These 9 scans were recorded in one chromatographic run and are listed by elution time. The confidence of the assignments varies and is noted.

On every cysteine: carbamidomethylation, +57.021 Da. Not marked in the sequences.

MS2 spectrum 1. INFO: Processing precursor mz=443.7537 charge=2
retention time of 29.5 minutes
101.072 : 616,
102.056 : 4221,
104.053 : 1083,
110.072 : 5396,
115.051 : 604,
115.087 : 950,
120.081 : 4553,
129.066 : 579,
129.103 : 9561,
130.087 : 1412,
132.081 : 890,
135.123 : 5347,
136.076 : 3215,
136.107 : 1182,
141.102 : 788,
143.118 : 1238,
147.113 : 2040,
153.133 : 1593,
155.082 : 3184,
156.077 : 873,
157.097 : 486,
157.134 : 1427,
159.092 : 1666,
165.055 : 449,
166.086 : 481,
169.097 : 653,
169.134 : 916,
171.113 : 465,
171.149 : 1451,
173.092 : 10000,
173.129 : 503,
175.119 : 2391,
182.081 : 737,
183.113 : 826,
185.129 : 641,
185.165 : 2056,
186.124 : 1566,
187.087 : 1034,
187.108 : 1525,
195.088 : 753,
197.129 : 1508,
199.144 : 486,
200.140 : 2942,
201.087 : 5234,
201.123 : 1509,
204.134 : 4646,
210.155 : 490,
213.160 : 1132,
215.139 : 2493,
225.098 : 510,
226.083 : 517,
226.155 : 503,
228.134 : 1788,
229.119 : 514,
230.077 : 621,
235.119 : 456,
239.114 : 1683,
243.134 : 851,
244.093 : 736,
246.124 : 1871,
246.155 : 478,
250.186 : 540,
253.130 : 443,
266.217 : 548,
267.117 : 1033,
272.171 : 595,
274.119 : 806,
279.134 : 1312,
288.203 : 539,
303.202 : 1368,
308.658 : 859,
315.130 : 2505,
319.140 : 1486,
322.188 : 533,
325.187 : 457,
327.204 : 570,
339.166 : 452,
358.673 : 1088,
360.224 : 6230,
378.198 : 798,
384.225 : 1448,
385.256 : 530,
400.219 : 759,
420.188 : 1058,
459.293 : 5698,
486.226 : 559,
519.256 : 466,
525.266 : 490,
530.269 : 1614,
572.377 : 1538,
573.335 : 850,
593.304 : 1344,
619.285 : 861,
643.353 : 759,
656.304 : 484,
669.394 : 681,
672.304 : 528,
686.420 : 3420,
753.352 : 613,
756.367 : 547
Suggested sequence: AENIVGVGK 0.99
Calculated monoisotopic mass: 885.4920 Da | Explained intensity: 41% | From protein: Titin (Ttn, A2ASS6) | Precursor neutral mass: 885.493 Da
Fragment matches: y1+ +K 147.11 | y2+ +G 204.13 | y3+ +V 303.20 | y4+ +G 360.22 | y5+ +V 459.29 | y6+ +I 572.38 | y7+ +N 686.42 | b2+ +AE 201.09 | b3+ +N 315.13 | y1-H2O+ 129.10 | y1-NH3+ 130.09 | y2-H2O+ 186.12 | y2-NH3+ 187.11 | y7-NH3+ 669.39 | a2+ 173.09 | int. NIV 327.20 | int. NIVG 384.23 | imm. E 102.06

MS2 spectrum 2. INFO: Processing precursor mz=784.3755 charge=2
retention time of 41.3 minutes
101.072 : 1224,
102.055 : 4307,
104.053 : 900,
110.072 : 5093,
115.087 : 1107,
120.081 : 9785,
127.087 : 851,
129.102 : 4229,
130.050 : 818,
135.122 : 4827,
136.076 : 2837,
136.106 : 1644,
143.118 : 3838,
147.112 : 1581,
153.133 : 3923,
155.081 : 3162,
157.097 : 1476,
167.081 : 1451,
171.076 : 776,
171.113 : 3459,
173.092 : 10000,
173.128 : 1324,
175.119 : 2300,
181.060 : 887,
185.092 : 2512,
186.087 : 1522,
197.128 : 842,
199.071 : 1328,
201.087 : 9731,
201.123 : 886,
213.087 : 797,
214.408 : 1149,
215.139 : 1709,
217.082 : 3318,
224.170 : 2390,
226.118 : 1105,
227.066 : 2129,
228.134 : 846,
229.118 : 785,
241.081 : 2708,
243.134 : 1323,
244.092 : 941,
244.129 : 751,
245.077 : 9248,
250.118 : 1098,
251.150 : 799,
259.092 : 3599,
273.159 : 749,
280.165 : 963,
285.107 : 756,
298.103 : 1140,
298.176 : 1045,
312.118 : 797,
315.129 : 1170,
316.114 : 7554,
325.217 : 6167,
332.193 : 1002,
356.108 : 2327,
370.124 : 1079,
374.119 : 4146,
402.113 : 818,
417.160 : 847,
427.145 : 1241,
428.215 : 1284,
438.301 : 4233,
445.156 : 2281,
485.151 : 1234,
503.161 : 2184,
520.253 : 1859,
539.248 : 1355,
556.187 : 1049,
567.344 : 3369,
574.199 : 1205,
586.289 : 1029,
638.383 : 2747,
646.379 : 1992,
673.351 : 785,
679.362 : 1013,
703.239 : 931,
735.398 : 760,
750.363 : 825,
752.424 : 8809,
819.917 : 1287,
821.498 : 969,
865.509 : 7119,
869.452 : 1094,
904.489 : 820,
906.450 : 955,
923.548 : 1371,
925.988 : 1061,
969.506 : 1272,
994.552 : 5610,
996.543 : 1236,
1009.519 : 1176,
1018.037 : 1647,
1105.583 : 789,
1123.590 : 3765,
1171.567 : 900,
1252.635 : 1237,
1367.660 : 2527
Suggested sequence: AEDEEEINAELTAK[Label:13C(6)] 0.99
Calculated monoisotopic mass: 1566.7356 Da | Explained intensity: 49% | Precursor neutral mass: 1566.736 Da
Fragment matches: y1+ +K[Label:13C(6)] 153.13 | y2+ +A 224.17 | y3+ +T 325.22 | y4+ +L 438.30 | y5+ +E 567.34 | y6+ +A 638.38 | y7+ +N 752.42 | y8+ +I 865.51 | y9+ +E 994.55 | y10+ +E 1123.59 | y11+ +E 1252.64 | y12+ +D 1367.66 | b2+ +AE 201.09 | b3+ +D 316.11 | b4+ +E 445.16 | b5+ +E 574.20 | b6+ +E 703.24 | y1-H2O+ 135.12 | y1-NH3+ 136.11 | y7-NH3+ 735.40 | y10-H2O+ 1105.58 | b3-H2O+ 298.10 | b4-H2O+ 427.15 | b5-H2O+ 556.19 | a2+ 173.09 | a4+ 417.16 | int. NAE 315.13 | int. EDE-H2O 356.11 | int. EDE 374.12 | int. EINA 428.22 | int. EDEE 503.16 | imm. E 102.06

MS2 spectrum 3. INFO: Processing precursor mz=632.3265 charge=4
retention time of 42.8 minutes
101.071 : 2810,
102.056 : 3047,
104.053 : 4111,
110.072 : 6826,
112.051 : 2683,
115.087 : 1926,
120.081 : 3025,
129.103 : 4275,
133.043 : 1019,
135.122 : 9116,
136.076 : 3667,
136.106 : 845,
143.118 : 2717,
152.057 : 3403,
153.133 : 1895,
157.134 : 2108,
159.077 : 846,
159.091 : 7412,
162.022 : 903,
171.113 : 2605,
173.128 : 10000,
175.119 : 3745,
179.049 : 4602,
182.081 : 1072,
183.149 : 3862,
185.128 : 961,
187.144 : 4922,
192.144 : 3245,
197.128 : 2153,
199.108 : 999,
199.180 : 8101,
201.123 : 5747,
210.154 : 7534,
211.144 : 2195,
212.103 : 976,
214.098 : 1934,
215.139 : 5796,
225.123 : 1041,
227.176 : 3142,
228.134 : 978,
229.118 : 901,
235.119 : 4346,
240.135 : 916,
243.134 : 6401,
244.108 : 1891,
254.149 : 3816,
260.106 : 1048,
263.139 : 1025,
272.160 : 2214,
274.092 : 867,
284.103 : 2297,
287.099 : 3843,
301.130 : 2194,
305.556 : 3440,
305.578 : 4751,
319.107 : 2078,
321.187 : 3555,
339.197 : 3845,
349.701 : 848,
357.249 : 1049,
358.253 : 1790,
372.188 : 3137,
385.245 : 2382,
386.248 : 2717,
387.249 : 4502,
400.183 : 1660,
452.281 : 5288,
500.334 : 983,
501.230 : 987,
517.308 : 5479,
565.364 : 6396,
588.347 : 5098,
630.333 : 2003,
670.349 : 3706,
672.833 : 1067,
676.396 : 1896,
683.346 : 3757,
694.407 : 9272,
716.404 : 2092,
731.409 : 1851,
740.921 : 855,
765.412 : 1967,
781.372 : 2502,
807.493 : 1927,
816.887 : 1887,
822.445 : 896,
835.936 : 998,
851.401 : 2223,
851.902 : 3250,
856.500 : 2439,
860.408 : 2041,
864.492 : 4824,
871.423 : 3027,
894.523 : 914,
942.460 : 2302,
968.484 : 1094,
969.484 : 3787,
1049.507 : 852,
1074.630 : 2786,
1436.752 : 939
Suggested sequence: WNTEDK[Label:13C(6)]VSHVSTGGGASLELLEGK[Label:13C(6)] 0.90
Calculated monoisotopic mass: 2525.2801 Da | Explained intensity: 32% | From protein: Phosphoglycerate kinase 1 (Pgk1, P09411) | Precursor neutral mass: 2525.277 Da
Fragment matches: y1+ +K[Label:13C(6)] 153.13 | y2+ +G 210.15 | y3+ +E 339.20 | y4+ +L 452.28 | y5+ +L 565.36 | y6+ +E 694.41 | y7+ +L 807.49 | y8+ +S 894.52 | b2+ +WN 301.13 | b15++ 781.37 | b16++ +A 816.89 | b17++ +S 860.41 | y1-H2O+ 135.12 | y1-NH3+ 136.11 | y2-H2O+ 192.14 | y3-H2O+ 321.19 | y6-H2O+ 676.40 | b2-NH3+ 284.10 | b17-H2O++ 851.40 | int. ASL-H2O 254.15 | int. ASL 272.16 | imm. E 102.06 | imm. H 110.07 | imm. W 159.09 | b17-H2O++ M+1 851.90

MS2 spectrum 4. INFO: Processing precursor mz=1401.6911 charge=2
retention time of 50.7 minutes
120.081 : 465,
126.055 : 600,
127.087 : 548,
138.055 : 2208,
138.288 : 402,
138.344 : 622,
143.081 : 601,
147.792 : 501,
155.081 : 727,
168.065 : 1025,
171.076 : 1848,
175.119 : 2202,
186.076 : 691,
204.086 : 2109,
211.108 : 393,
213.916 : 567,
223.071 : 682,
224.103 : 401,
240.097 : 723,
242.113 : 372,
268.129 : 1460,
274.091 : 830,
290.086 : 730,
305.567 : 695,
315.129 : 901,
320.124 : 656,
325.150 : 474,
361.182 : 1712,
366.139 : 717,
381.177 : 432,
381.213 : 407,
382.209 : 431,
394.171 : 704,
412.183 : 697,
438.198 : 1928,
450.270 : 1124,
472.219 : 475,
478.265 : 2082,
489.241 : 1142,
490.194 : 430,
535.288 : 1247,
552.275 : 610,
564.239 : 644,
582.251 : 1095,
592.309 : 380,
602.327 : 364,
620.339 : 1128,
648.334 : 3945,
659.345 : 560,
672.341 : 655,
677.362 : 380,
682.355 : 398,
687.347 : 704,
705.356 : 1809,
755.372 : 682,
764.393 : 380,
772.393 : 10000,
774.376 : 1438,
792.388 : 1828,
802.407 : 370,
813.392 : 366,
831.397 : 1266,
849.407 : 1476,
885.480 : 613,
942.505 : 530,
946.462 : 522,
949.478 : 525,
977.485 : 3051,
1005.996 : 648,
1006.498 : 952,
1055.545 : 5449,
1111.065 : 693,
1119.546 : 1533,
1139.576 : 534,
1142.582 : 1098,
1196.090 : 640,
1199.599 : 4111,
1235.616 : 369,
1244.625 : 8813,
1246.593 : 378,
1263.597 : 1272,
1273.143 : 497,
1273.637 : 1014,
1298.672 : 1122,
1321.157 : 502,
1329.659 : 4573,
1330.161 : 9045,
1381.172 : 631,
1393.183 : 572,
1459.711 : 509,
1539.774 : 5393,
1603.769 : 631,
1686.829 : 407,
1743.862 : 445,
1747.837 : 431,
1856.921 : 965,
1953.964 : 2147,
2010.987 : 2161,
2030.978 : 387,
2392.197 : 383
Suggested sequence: GSP[Oxidation]GPP[Oxidation]GPIGPP[Oxidation]GFP[Oxidation]GAVGSP[Oxidation]GLP[Oxidation]GLQGER 0.70
Precursor neutral mass: 2801.368 Da
Fragment matches: y1+ +R 175.12 | y3+ +GE 361.18 | y4+ +Q 489.24 | y5+ +L 602.33 | y6+ +G 659.35 | y7+ +P[Oxidation] 772.39 | y8+ +L 885.48 | y9+ +G 942.51 | y10+ +P[Oxidation] 1055.55 | y11+ +S 1142.58 | y12+ +G 1199.60 | y13+ +V 1298.67 | y16+ +P[Oxidation]GA 1539.77 | y17+ +F 1686.83 | y18+ +G 1743.86 | y19+ +P[Oxidation] 1856.92 | y20+ +P 1953.96 | y20++ 977.49 | y21+ +G 2010.99 | y21++ 1006.00 | y23++ +PI 1111.07 | y24++ +G 1139.58 | y25++ +P[Oxidation] 1196.09 | y26++ +P 1244.63 | y27++ +G 1273.14 | y28++ +P[Oxidation] 1329.66 | b4+ 315.13 | b5+ +P 412.18 | b7+ +P[Oxidation]G 582.25 | b9+ +PI 792.39 | b10+ +G 849.41 | b11+ +P 946.46 | b14+ +P[Oxidation]GF 1263.60 | b18+ 1603.77 | b20+ +GS 1747.84 | b23+ +P[Oxidation]GL 2030.98 | y4-NH3+ 472.22 | y7-NH3+ 755.37 | y15-NH3++ 705.36 | y26-H2O++ 1235.62 | y28-NH3++ 1321.16 | b3-H2O+ 240.10 | b5-H2O+ 394.17 | b7-H2O+ 564.24 | b9-H2O+ 774.38 | b10-H2O+ 831.40 | a9+ 764.39 | p-NH3++ 1393.18 | int. GP-CO 127.09 | int. P[Oxidation]G-CO 143.08 | int. GP 155.08 | int. P[Oxidation]G 171.08 | int. PP[Oxidation] 211.11 | int. P[Oxidation]GA 242.11 | int. P[Oxidation]GP 268.13 | int. GPP[Oxidation]G 325.15 | int. P[Oxidation]GPP[Oxidation] 381.18 | int. P[Oxidation]GPI 381.21 | int. P[Oxidation]GPP[Oxidation]G 438.20 | int. PP[Oxidation]GPI 478.27 | int. PP[Oxidation]GPIG 535.29 | imm. F 120.08 | y21++ M+1 1006.50 | y27++ M+1 1273.64 | y28++ M+1 1330.16

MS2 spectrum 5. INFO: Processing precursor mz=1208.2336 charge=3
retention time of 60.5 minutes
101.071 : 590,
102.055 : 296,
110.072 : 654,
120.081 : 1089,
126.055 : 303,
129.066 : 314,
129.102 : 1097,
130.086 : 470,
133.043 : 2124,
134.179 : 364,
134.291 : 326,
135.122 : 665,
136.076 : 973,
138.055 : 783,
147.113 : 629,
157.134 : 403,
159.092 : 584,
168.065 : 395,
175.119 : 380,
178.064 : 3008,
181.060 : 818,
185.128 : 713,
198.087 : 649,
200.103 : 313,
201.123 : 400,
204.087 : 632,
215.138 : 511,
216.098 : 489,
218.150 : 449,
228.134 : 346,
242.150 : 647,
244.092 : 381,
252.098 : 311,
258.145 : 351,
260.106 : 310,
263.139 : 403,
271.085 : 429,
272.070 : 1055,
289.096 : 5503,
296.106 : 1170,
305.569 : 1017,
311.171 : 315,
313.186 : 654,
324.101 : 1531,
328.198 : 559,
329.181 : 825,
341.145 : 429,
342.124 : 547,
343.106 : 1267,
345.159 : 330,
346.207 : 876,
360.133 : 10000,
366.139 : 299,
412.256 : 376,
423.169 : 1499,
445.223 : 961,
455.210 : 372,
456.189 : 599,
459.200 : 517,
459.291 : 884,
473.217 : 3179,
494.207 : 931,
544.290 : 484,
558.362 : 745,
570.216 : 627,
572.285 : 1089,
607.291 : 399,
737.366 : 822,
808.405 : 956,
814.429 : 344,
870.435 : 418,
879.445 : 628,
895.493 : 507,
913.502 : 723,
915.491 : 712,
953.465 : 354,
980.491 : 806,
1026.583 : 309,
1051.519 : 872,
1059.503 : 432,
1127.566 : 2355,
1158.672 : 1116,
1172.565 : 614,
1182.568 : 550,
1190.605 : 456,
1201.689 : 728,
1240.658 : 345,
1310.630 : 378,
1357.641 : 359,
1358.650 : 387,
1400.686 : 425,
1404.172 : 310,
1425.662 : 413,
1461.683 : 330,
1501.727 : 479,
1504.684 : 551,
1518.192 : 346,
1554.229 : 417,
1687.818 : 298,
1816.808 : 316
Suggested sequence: CQALVSDADYRNYLHQWTCLPDQNDVIQAK at M+1 0.95
Calculated monoisotopic mass: 3620.6777 Da | Explained intensity: 58% | From protein: Nebulin (Neb, A0A571BF58) | Precursor neutral mass: 3621.679 Da (M+1 peak)
Fragment matches: y1+ +K 147.11 | y2+ +A 218.15 | y3+ +Q 346.21 | y4+ +I 459.29 | y5+ +V 558.36 | y8+ +QND 915.49 | y10+ +PD 1127.57 | y11+ +L 1240.66 | y12+ +C 1400.69 | y13+ +T 1501.73 | y14+ +W 1687.82 | b2+ +CQ 289.10 | b3+ +A 360.13 | b4+ +L 473.22 | b5+ +V 572.29 | y1-H2O+ 129.10 | y1-NH3+ 130.09 | y2-NH3+ 201.12 | y3-H2O+ 328.20 | y3-NH3+ 329.18 | b2-H2O+ 271.09 | b2-NH3+ 272.07 | b3-H2O+ 342.12 | b3-NH3+ 343.11 | b4-H2O+ 455.21 | b4-NH3+ 456.19 | a1+ 133.04 | a4+ 445.22 | a5+ 544.29 | int. AL-CO 157.13 | int. AL 185.13 | int. QA 200.10 | int. DQ-CO 216.10 | int. IQ 242.15 | int. DQ 244.09 | int. QAL 313.19 | int. PDQ 341.15 | int. QALV 412.26 | int. PDQND 570.22 | imm. Q 101.07 | imm. H 110.07 | imm. Y 136.08 | imm. W 159.09

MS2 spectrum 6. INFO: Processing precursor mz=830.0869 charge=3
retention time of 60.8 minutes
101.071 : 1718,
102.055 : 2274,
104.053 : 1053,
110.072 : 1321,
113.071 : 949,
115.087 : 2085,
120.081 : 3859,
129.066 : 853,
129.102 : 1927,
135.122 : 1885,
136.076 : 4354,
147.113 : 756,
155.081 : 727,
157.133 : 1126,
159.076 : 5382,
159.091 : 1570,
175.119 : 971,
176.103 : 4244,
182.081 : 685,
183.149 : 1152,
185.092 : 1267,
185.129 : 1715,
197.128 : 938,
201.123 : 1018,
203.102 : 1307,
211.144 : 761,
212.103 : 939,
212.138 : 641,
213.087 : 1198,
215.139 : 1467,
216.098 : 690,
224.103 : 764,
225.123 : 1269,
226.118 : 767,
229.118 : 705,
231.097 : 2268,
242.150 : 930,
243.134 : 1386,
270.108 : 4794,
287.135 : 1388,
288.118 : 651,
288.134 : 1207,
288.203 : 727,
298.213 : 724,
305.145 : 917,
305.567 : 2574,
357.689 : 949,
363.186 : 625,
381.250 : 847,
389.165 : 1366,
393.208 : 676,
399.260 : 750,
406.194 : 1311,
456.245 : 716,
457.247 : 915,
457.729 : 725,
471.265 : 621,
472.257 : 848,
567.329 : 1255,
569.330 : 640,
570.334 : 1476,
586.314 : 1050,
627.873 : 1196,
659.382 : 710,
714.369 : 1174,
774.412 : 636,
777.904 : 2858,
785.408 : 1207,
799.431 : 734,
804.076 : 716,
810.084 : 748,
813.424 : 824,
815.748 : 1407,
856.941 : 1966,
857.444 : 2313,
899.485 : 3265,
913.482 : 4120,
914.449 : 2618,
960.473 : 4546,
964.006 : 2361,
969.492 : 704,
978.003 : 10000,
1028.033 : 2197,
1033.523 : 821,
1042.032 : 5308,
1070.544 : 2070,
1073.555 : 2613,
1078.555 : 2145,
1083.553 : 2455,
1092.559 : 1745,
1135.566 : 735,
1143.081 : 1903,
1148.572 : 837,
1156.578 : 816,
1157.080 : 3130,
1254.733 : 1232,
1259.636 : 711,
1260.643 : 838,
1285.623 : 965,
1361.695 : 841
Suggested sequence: RANLMQAEIEELRASLEQTER[Deamidated] 0.90
Calculated monoisotopic mass: 2487.2388 Da | Explained intensity: 42% | From protein: Myosin-4 (Myh4, Q5SX39) | Precursor neutral mass: 2487.239 Da
Fragment matches: y1+ +R[Deamidated] 176.10 | y2+ +E 305.15 | y3+ +T 406.19 | b5+ 586.31 | b6+ +Q 714.37 | b6++ 357.69 | b7+ +A 785.41 | b7++ 393.21 | b8+ +E 914.45 | b8++ 457.73 | b10+ +IE 1156.58 | b11+ +E 1285.62 | b13++ +LR 777.90 | b14++ +A 813.42 | b15++ +S 856.94 | b16++ +L 913.48 | b17++ +E 978.00 | b18++ +Q 1042.03 | b19++ +T 1092.56 | b20++ +E 1157.08 | y1-NH3+ 159.08 | y2-H2O+ 287.14 | y2-NH3+ 288.12 | y3-NH3+ 389.17 | b17-NH3++ 969.49 | b18-NH3++ 1033.52 | b19-H2O++ 1083.55 | b20-NH3++ 1148.57 | imm. Q 101.07 | imm. E 102.06 | imm. M 104.05 | b15++ M+1 857.44

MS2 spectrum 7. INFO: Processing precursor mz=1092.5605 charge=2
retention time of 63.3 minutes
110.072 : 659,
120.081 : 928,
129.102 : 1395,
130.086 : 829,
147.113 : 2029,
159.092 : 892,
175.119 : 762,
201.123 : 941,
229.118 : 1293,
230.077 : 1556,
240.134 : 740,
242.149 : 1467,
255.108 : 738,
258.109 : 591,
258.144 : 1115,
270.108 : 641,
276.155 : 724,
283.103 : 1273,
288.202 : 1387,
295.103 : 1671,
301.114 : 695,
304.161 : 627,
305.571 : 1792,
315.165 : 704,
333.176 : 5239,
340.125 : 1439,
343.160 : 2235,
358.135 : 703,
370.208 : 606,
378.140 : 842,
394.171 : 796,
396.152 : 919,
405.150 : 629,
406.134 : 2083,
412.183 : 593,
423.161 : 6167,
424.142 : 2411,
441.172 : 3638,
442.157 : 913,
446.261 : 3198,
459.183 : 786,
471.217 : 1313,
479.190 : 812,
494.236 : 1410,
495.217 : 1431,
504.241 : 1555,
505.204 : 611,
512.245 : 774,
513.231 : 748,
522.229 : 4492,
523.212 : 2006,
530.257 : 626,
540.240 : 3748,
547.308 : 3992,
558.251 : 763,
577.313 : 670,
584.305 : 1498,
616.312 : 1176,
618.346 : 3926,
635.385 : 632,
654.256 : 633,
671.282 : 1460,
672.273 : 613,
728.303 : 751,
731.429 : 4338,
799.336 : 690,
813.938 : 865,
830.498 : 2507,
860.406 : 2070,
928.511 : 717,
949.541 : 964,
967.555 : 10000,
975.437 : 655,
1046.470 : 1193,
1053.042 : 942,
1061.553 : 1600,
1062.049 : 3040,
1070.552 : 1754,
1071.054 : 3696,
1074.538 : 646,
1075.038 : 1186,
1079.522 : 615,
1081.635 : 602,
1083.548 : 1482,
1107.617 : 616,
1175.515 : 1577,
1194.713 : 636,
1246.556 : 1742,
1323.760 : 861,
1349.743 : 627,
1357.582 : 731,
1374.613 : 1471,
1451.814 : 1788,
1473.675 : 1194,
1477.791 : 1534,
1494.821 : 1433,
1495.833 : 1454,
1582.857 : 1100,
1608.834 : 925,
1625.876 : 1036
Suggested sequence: EGNGTVMGAELRHVLATLGEK at M+2 0.90
Calculated monoisotopic mass: 2181.1212 Da | Explained intensity: 39% | From protein: Myosin light chain 1/3, skeletal muscle isoform (Myl1, P05977) | Precursor neutral mass: 2183.106 Da (M+2 peak)
Fragment matches: y1+ +K 147.11 | y2+ +E 276.16 | y3+ +G 333.18 | y4+ +L 446.26 | y5+ +T 547.31 | y6+ +A 618.35 | y7+ +L 731.43 | y8+ +V 830.50 | y9+ +H 967.56 | b3+ +EGN 301.11 | b4+ +G 358.14 | b5+ +T 459.18 | b6+ +V 558.25 | y1-H2O+ 129.10 | y1-NH3+ 130.09 | y2-H2O+ 258.14 | y3-H2O+ 315.17 | y9-H2O+ 949.54 | b3-H2O+ 283.10 | b4-H2O+ 340.13 | b5-H2O+ 441.17 | b5-NH3+ 442.16 | b6-H2O+ 540.24 | b7-H2O+ 671.28 | b8-H2O+ 728.30 | b9-H2O+ 799.34 | a6+ 530.26 | int. GAE 258.11 | imm. H 110.07

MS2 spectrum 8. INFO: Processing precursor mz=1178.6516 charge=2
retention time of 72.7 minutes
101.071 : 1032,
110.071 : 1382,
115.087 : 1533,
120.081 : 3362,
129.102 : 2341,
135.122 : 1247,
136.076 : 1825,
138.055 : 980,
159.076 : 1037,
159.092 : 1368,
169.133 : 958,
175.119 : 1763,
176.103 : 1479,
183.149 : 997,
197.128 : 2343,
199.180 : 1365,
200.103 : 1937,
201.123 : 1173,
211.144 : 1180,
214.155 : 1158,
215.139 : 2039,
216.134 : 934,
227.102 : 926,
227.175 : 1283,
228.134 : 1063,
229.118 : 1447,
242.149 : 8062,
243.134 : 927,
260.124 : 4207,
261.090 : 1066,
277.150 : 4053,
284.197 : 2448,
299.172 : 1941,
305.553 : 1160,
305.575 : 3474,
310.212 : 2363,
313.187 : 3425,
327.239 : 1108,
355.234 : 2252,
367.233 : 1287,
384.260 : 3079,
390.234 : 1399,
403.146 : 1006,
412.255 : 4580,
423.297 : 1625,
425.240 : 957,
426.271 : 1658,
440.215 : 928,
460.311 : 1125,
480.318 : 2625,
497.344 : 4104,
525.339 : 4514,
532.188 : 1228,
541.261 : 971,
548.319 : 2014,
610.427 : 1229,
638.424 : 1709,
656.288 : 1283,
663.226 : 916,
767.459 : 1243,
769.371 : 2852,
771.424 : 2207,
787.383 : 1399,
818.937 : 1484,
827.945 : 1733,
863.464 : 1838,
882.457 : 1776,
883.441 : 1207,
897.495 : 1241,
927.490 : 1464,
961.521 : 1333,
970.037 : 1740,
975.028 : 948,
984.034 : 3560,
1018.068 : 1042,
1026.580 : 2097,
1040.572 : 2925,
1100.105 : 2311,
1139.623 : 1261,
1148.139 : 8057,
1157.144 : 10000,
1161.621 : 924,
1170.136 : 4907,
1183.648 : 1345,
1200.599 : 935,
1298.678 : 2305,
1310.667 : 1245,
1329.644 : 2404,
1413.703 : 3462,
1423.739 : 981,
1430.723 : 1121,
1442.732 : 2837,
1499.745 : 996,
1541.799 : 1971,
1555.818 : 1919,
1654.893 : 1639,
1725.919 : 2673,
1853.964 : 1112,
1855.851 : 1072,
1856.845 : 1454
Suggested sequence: AGLLGLLEEMRDDKLAQLITR[Deamidated] 0.90
Calculated monoisotopic mass: 2355.2832 Da | Explained intensity: 43% | Precursor neutral mass: 2355.289 Da
Fragment matches: y1+ +R[Deamidated] 176.10 | y2+ +T 277.15 | y3+ +I 390.23 | b3+ +AGL 242.15 | b4+ +L 355.23 | b5+ +G 412.26 | b6+ +L 525.34 | b7+ +L 638.42 | b8+ +E 767.46 | b11+ +EMR 1183.65 | b12+ +D 1298.68 | b13+ +D 1413.70 | b14+ +K 1541.80 | b15+ +L 1654.89 | b15++ 827.95 | b16+ +A 1725.92 | b16++ 863.46 | b17+ +Q 1853.96 | b17++ 927.49 | b18++ +L 984.03 | b19++ +I 1040.57 | y1-NH3+ 159.08 | y2-NH3+ 260.12 | b15-H2O++ 818.94 | b18-H2O++ 975.03 | a2+ 101.07 | a3+ 214.16 | a4+ 327.24 | a5+ 384.26 | a6+ 497.34 | a7+ 610.43 | p-NH3++ 1170.14 | int. GLL 284.20 | int. LAQ 313.19 | int. LAQL 426.27

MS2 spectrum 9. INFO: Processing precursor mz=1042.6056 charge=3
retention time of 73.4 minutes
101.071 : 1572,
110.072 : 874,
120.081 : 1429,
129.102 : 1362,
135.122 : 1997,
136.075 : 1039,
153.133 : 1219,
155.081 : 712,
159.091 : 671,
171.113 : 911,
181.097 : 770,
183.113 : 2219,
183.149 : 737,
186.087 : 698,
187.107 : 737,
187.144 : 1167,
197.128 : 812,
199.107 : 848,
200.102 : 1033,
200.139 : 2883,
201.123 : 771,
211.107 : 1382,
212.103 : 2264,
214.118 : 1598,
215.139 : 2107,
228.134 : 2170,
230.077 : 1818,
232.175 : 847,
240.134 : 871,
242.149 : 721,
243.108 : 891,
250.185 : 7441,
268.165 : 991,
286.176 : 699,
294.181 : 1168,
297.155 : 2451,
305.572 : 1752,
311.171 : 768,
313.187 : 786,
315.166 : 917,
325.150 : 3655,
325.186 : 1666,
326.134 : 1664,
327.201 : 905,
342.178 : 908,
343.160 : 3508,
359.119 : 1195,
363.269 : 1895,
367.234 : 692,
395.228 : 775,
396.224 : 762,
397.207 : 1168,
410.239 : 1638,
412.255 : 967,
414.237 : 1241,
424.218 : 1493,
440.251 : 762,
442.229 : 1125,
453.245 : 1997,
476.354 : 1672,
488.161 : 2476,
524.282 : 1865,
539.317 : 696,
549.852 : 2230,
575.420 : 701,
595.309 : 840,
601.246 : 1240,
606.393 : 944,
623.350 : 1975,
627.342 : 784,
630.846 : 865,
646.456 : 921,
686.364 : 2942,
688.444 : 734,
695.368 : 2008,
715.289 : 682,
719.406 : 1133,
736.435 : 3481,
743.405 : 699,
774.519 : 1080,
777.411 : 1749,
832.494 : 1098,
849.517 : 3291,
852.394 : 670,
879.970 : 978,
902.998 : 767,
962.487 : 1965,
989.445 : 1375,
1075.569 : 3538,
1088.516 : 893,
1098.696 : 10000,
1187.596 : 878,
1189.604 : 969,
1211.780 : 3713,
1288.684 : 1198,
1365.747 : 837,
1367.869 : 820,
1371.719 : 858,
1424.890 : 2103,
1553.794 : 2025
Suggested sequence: NDEELNK[Label:13C(6)]LLGGVTIAQGGVLPNIQAVLLPK[Label:13C(6)] 0.99
Calculated monoisotopic mass: 3124.7899 Da | Explained intensity: 53% | Precursor neutral mass: 3124.795 Da
Fragment matches: y1+ +K[Label:13C(6)] 153.13 | y2+ +P 250.19 | y3+ +L 363.27 | y4+ +L 476.35 | y5+ +V 575.42 | y6+ +A 646.46 | y7+ +Q 774.52 | y10+ +PNI 1098.70 | y10++ 549.85 | y11+ +L 1211.78 | y11++ 606.39 | y13+ +GV 1367.87 | y14+ +G 1424.89 | b2+ +ND 230.08 | b3+ +E 359.12 | b4+ +E 488.16 | b5+ +L 601.25 | b6+ +N 715.29 | b8+ +K[Label:13C(6)]L 962.49 | b9+ +L 1075.57 | b11+ +GG 1189.60 | b11++ 595.31 | b12+ +V 1288.68 | b13++ +T 695.37 | b17++ 879.97 | y1-H2O+ 135.12 | y2-H2O+ 232.18 | b13-H2O+ 1371.72 | b13-H2O++ 686.36 | int. GGV 214.12 | int. LGG 228.13 | int. QGG 243.11 | int. TIA-H2O 268.17 | int. TIA 286.18 | int. IAQ 313.19 | int. GGVT 315.17 | int. LPN 325.19 | int. LGGV 327.20 | int. QGGV 342.18 | int. GVLP 367.23 | int. IQAV 412.26 | int. TIAQ 414.24 | int. PNIQ 453.25 | int. PNIQA 524.28 | int. PNIQAV 623.35 | imm. Q 101.07

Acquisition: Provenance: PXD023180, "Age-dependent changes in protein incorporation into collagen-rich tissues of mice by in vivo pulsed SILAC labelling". Sample species: Mus musculus. Recorded for this sample: treatment: pulsed SILAC heavy lysine diet. The enzyme used for digestion was trypsin. Fragment ions were generated by HCD.